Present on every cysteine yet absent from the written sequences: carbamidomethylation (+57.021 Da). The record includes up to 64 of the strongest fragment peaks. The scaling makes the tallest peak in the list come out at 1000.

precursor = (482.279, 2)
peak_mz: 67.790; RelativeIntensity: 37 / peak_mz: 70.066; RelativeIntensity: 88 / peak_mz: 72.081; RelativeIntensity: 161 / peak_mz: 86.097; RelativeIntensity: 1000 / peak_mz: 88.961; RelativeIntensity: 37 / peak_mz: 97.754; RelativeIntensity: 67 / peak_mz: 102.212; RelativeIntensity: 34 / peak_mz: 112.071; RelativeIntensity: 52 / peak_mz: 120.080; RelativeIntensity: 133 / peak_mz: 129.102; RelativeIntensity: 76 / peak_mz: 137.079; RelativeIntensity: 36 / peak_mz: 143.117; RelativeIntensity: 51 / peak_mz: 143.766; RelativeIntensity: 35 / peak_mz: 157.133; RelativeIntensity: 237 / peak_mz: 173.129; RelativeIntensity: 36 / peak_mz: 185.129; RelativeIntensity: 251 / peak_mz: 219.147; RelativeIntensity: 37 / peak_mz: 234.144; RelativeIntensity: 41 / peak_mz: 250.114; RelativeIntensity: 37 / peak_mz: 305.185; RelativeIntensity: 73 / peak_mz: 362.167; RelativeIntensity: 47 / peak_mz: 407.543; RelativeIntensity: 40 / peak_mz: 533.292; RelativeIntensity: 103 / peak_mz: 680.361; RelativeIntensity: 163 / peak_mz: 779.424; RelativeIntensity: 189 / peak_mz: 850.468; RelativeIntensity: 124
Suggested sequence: IAVFDIASK
Certainty: 0.99
Runners-up: none in contention
Modifications: none; Calculated monoisotopic mass: 962.5437 Da; Intensity explained: 80%; Source protein: Hypothetical lipoprotein (Fjoh_3180, A5FF18); Position in protein: 211-219; Species: Flavobacterium johnsoniae; Cleavage: one end was not made by the enzyme; Stretches of unproven order: D5-I6, S8-K9
Matched peaks:
peak_mz: 67.790; RelativeIntensity: 37; assignment: ? / peak_mz: 70.066; RelativeIntensity: 88; assignment: ? / peak_mz: 72.081; RelativeIntensity: 161; assignment: Imm-V / peak_mz: 86.097; RelativeIntensity: 1000; assignment: Imm-L/I / peak_mz: 88.961; RelativeIntensity: 37; assignment: ? / peak_mz: 97.754; RelativeIntensity: 67; assignment: ? / peak_mz: 102.212; RelativeIntensity: 34; assignment: ? / peak_mz: 112.071; RelativeIntensity: 52; assignment: ? / peak_mz: 120.080; RelativeIntensity: 133; assignment: Imm-F / peak_mz: 129.102; RelativeIntensity: 76; assignment: y1-H2O / peak_mz: 137.079; RelativeIntensity: 36; assignment: ? / peak_mz: 143.117; RelativeIntensity: 51; assignment: ? / peak_mz: 143.766; RelativeIntensity: 35; assignment: ? / peak_mz: 157.133; RelativeIntensity: 237; assignment: a2 / peak_mz: 173.129; RelativeIntensity: 36; assignment: ? / peak_mz: 185.129; RelativeIntensity: 251; assignment: b2 / peak_mz: 219.147; RelativeIntensity: 37; assignment: ? / peak_mz: 234.144; RelativeIntensity: 41; assignment: y2 / peak_mz: 250.114; RelativeIntensity: 37; assignment: ? / peak_mz: 305.185; RelativeIntensity: 73; assignment: y3 / peak_mz: 362.167; RelativeIntensity: 47; assignment: ? / peak_mz: 407.543; RelativeIntensity: 40; assignment: ? / peak_mz: 533.292; RelativeIntensity: 103; assignment: y5 / peak_mz: 680.361; RelativeIntensity: 163; assignment: y6 / peak_mz: 779.424; RelativeIntensity: 189; assignment: y7 / peak_mz: 850.468; RelativeIntensity: 124; assignment: y8

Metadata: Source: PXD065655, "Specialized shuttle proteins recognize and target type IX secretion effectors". Sample organism: Flavobacterium johnsoniae. Sample details: strain: CJ1827 (streptomycin-resistant derivative of ATCC 17061); material: cell lysate; medium: Casitone Yeast Extract (CYE); extract: anti-GFP co-immunoprecipitation after DSSO cross-linking. Cleaved with trypsin. The mass spectrometer used for acquisition was Q Exactive Plus. Fragment peaks have been charge-reduced to 1+ wherever their charge could be determined.